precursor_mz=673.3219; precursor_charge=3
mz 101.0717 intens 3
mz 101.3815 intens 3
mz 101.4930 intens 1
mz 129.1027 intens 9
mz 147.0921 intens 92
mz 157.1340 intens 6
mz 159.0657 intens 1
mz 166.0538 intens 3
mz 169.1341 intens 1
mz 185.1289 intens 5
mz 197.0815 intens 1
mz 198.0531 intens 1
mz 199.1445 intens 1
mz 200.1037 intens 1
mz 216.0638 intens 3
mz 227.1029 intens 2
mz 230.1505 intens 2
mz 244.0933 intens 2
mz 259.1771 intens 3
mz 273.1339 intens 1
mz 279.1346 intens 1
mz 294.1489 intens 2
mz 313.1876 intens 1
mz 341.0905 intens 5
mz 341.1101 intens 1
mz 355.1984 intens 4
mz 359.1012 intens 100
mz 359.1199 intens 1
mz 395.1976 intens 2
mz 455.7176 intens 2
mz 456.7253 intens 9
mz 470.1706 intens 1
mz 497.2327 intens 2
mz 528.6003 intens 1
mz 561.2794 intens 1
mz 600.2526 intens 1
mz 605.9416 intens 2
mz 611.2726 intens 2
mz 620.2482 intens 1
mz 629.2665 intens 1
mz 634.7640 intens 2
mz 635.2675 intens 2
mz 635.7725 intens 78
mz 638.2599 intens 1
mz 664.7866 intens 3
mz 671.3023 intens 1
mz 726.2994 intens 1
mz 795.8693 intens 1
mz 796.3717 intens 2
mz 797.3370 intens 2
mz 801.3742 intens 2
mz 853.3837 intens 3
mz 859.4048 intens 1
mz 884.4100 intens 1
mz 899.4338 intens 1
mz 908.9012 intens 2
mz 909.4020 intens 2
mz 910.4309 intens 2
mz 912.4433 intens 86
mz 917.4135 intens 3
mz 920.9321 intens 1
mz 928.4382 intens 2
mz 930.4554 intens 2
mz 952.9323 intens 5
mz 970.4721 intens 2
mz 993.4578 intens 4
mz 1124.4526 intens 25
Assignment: IAQDNEPEKPVADSETKM[+15.9949]
Conf.: 0.90
Elemental formula: C83H136N22O34S | Precursor error: +6.4 ppm | Matched intensity: 11% | Bond coverage: 13 of 17 | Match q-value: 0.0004 | Organism: Mus musculus | Precursor neutral mass: 2016.944 Da | Order not shown by the fragments: N5-E6, P7-E8, P10-V11, S14-E15
Peaks accounted for: 101.07: imm(Q); 157.13: a2; 166.05: y1; 185.13: b2; 230.15: y2-CH4SO; 294.15: y2; 313.19: b3; 395.20: y3; 497.23: y9^2+; 561.28: y10^2+; 611.27: y5; 671.30: b6; 726.30: y6; 795.87: y14^2+; 796.37: y14^2+ 13C; 797.34: y7; 853.38: y15^2+; 908.90: y16-NH3^2+; 909.40: y16-NH3^2+ 13C; 917.41: y16^2+; 920.93: y17-CH4SO^2+; 952.93: y17^2+; 993.46: y9

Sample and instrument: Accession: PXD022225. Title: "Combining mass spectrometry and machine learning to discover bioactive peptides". The sample derives from Mus musculus. Heat-stabilized tissue extracted with 0.5% acetic acid or 6 M urea, 10 kDa MWCO filtration, C8 StageTips, no reduction/alkylation; nano-LC C18 160 min gradient on Q Exactive/QE HF, top6 HCD DDA. Sample details: material: brain; strain: C57BL/KS; genotype: Lepr db/+; health: lean control; time: age 15 weeks. Enzyme field: none; sample not digested. For these spectra the fragmentation method was HCD.